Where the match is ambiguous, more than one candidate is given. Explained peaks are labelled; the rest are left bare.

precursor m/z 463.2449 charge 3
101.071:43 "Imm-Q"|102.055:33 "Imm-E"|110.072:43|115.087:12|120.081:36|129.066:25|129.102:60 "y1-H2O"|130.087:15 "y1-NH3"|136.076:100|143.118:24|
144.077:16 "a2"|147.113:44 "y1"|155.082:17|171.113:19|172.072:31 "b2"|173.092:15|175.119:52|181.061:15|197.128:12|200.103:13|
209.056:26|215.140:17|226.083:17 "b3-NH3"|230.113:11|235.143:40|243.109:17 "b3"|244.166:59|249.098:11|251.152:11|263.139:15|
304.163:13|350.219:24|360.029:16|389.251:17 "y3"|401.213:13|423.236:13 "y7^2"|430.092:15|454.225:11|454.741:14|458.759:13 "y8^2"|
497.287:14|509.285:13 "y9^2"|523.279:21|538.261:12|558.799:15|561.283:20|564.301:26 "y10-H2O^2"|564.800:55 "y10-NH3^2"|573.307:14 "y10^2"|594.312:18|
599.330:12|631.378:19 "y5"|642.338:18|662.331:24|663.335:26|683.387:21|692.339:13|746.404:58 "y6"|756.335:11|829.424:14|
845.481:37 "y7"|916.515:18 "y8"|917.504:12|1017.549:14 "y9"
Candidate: NGAQTAVDEINKK [99%]
Elemental formula: C57H98N18O22
Mass error: +1.8 ppm
Cleavages seen: 9 of 12
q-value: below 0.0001
Precursor neutral mass: 1386.713 Da
Stretches of unproven order: N1-G2, E9-I10, N11-K12

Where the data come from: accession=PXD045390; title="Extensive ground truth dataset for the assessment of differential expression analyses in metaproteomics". Proteins were subjected to digestion with trypsin. Mass spectrometer Orbitrap Exploris 480, fragmentation HCD.